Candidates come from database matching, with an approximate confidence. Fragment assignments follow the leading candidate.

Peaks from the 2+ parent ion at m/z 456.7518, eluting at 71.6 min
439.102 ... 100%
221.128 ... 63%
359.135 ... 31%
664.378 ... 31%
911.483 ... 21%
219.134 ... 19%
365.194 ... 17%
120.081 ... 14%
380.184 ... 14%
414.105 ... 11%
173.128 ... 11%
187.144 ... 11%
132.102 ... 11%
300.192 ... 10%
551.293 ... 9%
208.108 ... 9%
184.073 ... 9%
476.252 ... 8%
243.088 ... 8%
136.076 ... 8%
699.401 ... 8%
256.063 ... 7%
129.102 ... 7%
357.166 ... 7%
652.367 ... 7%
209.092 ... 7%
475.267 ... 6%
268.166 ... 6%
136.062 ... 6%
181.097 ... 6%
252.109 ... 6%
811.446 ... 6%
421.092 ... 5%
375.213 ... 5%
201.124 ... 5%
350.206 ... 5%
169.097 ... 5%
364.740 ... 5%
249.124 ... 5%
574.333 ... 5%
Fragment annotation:
mz,ion
132.102,y1
300.192,y3
551.293,y5
664.378,y6
811.446,y7
249.124,b2
476.252,b4
221.128,a2
365.194,internal-LNH
120.081,imm F
Possible peptides:
  TFLNHPAL, 0.95
PTMs: none
Chemical formula: C43H65N11O11
Calculated mass: 911.4865 Da
Cleavages seen: 6 of 7
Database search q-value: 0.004
Measured neutral mass: 911.489 Da

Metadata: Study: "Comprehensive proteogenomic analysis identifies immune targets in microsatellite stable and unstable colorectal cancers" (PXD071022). The sample analysed here came from Homo sapiens. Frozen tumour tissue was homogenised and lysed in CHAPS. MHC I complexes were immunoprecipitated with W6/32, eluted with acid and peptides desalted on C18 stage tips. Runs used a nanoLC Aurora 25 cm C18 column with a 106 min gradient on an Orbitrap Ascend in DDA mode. A protease was not used on the sample before the peptides were measured. Analysis was carried out on Orbitrap Ascend.